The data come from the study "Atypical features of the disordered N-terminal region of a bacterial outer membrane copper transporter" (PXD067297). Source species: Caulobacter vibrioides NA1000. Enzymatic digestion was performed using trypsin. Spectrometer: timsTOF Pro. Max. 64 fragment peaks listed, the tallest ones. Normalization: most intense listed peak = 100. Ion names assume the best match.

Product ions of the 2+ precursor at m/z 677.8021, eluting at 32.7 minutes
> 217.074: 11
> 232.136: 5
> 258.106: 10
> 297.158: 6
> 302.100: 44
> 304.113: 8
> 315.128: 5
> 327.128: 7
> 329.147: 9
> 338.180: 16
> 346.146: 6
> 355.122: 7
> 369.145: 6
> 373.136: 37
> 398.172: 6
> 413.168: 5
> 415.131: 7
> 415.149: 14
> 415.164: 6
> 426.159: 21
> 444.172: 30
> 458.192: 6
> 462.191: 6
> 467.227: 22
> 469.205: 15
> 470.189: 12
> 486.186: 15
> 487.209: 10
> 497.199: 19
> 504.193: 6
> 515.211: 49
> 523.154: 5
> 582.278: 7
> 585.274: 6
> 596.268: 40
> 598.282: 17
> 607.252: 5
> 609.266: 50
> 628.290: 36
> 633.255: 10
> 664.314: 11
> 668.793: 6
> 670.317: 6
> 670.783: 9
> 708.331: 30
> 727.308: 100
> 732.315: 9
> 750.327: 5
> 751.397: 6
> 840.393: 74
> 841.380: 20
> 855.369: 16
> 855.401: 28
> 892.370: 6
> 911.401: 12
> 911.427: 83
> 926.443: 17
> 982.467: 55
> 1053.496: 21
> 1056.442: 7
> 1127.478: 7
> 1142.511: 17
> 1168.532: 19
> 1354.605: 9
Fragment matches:
258.11 int(DAA)
302.10 b3
329.15 int(DAAA)
338.18 y2
355.12 b4-H2O
373.14 b4
426.16 b5-H2O
444.17 b5
467.23 y3
497.20 b6-H2O
515.21 b6
596.27 y4
628.29 b7
668.79 precursor-H2O 2+
727.31 y5
840.39 y6
911.43 y7
982.47 y8
1053.50 y9
1168.53 y10
1354.61 precursor
Peptide candidates:
1) GEDAAAIMEEYR - almost certain
Modified residues: none
Molecular formula: C56H87N15O22S
Error: +1.9 ppm
Explained intensity: 60%
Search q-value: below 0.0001
From protein: Glycosyltransferase family 1 protein (CCNA_03922, A0A0H3J1H3)
Protein positions: 298-309